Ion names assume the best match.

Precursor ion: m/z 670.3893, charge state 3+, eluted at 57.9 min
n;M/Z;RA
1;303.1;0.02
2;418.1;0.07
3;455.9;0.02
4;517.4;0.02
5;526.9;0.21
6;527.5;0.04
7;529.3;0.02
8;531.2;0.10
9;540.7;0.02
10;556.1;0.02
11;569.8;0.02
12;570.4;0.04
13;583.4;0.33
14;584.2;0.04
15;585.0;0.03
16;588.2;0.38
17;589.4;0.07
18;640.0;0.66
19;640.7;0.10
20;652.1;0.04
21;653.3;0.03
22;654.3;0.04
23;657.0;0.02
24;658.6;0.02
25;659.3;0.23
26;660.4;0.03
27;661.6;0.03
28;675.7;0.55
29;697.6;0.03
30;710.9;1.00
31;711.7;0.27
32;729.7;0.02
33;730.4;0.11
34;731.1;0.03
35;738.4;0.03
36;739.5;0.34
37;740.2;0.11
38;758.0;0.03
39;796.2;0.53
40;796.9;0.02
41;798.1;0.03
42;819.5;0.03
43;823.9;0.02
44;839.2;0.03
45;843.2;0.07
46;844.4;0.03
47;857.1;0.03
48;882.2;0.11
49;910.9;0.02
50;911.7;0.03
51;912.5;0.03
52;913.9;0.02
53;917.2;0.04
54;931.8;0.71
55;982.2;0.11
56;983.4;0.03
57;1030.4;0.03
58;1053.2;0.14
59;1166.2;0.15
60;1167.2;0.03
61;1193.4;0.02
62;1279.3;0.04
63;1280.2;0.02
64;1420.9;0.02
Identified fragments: 303.1: y3 | 418.1: y4 | 531.2: y5 | 588.2: y6 | 659.3: y7 | 730.4: y8 | 798.1: b8 | 982.2: b10 | 1053.2: b11 | 526.9: b11^2+ | 1166.2: b12 | 583.4: b12^2+ | 640.0: b13^2+ | 675.7: b14^2+ | 739.5: b16^2+ | 796.2: b17^2+ | 882.2: b19^2+ | 931.8: b20^2+ | 589.4: y6 iso1 | 660.4: y7 iso1 | 983.4: b10 iso1 | 1167.2: b12 iso1
What it could be:
1) PAANPYLALAALLAAGLDGVK	0.99
PTMs: none
Formula: C93H153N23O26
Matched intensity: 66%
Bond coverage: 12 of 20
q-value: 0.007
Peptide ends: one end was not made by the enzyme
Order not fixed by the main ion series: P1-A8, L9-A10

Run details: The sample analysed here came from Trichococcus patagoniensis. Conditions of this sample: strain: DSM 18806T; material: cells; treatment: growth at 0 °C; extract: French press lysate, in-gel tryptic digest; fraction: gel slice c. The protease here was trypsin. Instrument and fragmentation method: LTQ Orbitrap, CID. Fragment tolerance: 0.5 m/z.